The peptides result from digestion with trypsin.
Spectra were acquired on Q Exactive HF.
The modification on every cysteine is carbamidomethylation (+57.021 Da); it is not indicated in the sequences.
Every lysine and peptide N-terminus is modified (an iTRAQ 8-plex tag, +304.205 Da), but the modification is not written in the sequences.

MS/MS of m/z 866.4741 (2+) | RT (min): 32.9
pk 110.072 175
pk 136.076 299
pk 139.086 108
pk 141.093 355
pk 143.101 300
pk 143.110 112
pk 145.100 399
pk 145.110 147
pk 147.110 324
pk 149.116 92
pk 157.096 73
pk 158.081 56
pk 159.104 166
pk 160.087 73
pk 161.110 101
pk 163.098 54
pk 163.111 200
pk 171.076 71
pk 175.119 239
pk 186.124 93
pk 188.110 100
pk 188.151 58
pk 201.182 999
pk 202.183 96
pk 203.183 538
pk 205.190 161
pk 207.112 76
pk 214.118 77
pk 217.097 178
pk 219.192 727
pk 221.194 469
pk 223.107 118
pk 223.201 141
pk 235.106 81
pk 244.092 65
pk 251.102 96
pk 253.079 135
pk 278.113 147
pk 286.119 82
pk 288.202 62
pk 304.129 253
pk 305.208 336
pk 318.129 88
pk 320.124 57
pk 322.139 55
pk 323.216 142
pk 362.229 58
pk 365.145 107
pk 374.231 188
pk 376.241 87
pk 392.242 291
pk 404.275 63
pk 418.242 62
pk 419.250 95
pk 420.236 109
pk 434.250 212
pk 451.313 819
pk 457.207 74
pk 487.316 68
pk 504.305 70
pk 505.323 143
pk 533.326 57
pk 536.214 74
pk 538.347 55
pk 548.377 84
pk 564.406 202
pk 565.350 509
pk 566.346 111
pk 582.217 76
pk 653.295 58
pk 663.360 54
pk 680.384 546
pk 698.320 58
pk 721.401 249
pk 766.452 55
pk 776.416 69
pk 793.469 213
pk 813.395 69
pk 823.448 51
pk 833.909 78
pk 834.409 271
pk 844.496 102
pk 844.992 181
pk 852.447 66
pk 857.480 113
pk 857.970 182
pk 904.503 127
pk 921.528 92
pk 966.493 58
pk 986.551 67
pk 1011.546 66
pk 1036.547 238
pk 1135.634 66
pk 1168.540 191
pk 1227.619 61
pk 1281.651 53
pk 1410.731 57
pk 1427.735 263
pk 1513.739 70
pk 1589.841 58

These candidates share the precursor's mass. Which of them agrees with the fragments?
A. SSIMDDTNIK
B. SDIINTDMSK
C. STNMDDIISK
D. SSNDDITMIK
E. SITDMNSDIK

E fits best. Ion types: b and y; matched: 5 for A, 4 for B, 4 for C, 5 for D and 12 for E.

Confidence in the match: confident, 99%
Labelled peaks:
451.31,y1
564.41,y2
766.45,y4
1011.55,y6
1227.62,y8
392.24,b1
505.32,b2
721.40,b4
852.45,b5
966.49,b6
1168.54,b8
1281.65,b9
487.32,b2-H2O
857.48,precursor-H2O++
857.97,precursor-NH3++